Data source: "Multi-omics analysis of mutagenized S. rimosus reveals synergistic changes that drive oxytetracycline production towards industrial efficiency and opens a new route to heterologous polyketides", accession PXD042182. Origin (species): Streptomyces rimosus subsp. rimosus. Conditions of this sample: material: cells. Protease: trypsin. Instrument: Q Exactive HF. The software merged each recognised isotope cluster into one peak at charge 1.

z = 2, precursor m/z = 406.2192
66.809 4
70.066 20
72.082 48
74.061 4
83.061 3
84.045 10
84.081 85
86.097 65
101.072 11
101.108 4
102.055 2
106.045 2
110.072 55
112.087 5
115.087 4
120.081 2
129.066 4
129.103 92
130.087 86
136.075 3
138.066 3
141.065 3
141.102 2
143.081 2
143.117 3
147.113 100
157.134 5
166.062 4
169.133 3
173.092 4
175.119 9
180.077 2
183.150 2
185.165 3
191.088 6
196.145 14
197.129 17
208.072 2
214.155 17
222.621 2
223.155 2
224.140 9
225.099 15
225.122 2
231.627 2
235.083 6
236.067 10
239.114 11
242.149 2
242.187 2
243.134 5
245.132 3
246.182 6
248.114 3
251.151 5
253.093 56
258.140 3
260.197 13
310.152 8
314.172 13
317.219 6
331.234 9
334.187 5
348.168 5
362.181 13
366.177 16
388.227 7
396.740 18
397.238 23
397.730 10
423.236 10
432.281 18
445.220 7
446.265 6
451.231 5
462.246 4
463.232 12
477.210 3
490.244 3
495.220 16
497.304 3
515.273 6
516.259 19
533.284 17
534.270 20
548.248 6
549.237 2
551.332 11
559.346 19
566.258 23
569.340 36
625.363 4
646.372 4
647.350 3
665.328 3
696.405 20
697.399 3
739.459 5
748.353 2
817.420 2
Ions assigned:
- y1, 147.113
- y1-H2O, 129.103
- y1-NH3, 130.087
- imm. K-NH3, 84.081
- imm. L/I, 86.097
- b2, 253.093
- imm. H, 110.072
- imm. V, 72.082
- b5, 566.258
- y6, 696.405
- y5, 559.346
- b4, 495.220
- b3, 366.177
- a2, 225.099
- internal LEA, 314.172
- imm. E-H2O, 84.045
- y4, 446.265
- b2-H2O, 235.083
- y3, 317.219
- b5-H2O, 548.248
- y2, 246.182
- b3-H2O, 348.168
- internal HL, 251.151
- internal HLEA, 451.231
- internal LE, 243.134
- imm. K, 101.108
- b4 2+, 248.114
- b4-H2O, 477.210
- b6, 665.328
- internal LE-H2O, 225.122
- imm. E, 102.055
- internal HL-CO, 223.155
Putative peptide: DHLEAVK
Posterior probability: 99%
Modified residues: none
Formula: C35H58N10O12
Explained intensity: 61%
Taxon: Streptomyces rimosus
Observed mass: 810.424 Da
Residues the ladder does not order: none